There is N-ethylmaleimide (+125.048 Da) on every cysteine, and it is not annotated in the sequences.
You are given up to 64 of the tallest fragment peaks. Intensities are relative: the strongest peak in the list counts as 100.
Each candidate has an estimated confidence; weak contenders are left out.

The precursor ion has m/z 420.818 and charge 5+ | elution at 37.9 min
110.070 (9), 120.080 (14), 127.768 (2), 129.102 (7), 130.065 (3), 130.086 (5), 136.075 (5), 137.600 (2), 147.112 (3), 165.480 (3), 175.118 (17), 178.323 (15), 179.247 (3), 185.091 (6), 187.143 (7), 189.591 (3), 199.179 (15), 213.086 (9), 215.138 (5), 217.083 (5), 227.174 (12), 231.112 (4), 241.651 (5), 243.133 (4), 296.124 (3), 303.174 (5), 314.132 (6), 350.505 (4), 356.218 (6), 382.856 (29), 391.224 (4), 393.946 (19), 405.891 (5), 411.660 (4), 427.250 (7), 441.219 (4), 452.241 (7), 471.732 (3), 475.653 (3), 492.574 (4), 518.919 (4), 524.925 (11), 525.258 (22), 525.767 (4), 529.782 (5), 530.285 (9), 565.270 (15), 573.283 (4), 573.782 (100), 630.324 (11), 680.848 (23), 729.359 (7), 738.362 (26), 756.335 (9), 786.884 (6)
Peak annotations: 175.118 y1, 441.219 y3, 756.335 y6, 525.258 y8^2+, 350.505 y8^3+, 573.782 y9^2+, 382.856 y9^3+, 630.324 y10^2+, 680.848 y11^2+, 738.362 y12^2+, 492.574 y12^3+, 786.884 y13^2+, 524.925 y13^3+, 227.174 b2, 356.218 b3, 427.250 b4, 565.270 y9-NH3^2+, 729.359 y12-H2O^2+, 199.179 a2, 525.767 prec^4+, 185.091 int PS, 187.143 int TL-CO, 213.086 int PD, 215.138 int TL, 217.083 int DT, 243.133 int LE, 296.124 int TPD-H2O, 314.132 int TPD, 110.070 imm H
Call: ILEATPDTLPHRPSMHER, probability 0.99
Elemental formula: C90H146N28O28S
Calculated mass: 2099.0582 Da
Intensity explained: 73%
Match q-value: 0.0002
Measured neutral mass: 2099.054 Da
Order not fixed by the main ion series: H11-R12, P13-M15, H16-E17

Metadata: Species in the dataset: Yarrowia lipolytica and Rhodotorula toruloides. The study tests whether lipid accumulation in nitrogen- or phosphorus-limited oleaginous yeasts comes from higher lipid biosynthetic flux or from less dilution by growth, using 13C-glucose tracing and quantitative proteomics in Rhodotorula toruloides and Yarrowia lipolytica. These runs are label-free, absolute-quantification proteomics of R. toruloides lysate spiked with the UPS2 standard and fractionated by reverse-phase HPLC. Experimental condition: strain: IFO0880; material: cells; method: label-free data-dependent acquisition, Orbitrap Fusion Lumos. Protein cleavage by trypsin. Fragmented by HCD.